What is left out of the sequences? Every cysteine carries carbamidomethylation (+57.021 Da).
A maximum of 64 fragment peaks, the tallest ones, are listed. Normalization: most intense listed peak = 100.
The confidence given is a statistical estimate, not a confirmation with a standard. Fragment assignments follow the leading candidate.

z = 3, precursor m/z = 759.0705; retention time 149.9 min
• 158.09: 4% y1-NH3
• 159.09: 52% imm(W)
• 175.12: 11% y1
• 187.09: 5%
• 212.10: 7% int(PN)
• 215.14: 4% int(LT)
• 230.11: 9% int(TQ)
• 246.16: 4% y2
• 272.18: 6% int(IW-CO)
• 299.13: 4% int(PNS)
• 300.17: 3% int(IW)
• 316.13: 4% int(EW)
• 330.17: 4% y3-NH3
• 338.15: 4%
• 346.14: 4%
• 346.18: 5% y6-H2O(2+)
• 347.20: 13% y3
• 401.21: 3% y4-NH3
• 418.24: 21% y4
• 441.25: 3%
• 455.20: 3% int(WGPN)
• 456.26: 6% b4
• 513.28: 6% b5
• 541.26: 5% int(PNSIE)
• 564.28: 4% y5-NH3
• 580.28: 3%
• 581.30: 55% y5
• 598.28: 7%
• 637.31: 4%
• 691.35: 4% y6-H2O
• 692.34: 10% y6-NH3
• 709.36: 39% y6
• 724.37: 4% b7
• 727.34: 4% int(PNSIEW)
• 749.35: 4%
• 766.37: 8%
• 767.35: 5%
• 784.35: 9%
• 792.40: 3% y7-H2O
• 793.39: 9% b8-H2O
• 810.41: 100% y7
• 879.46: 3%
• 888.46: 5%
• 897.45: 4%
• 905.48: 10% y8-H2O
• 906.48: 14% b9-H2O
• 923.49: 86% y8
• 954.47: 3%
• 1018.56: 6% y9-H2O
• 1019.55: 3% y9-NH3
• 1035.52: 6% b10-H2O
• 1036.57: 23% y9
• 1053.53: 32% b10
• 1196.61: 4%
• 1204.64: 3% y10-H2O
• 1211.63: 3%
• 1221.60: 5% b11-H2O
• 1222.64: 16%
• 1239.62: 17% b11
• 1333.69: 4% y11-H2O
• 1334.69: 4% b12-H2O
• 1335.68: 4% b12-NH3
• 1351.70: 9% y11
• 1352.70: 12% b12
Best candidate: VGIWGPNSIEWILTQYATAR
Est. probability: 0.99
PTMs: none
Calculated mass: 2274.1797 Da
Backbone bonds with an ion: 14 of 19
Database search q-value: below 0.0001
Order not fixed by the main ion series: V1-W4, P6-N7, S8-I9

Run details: This one is from Mytilus edulis. Experimental condition: material: digestive gland mitochondria; extract: phosphoprotein enrichment; treatment: hypoxia-reoxygenation (10 min anoxia, 15 min reoxygenation). Proteins were cut into peptides with trypsin. Source instrument: Q Exactive.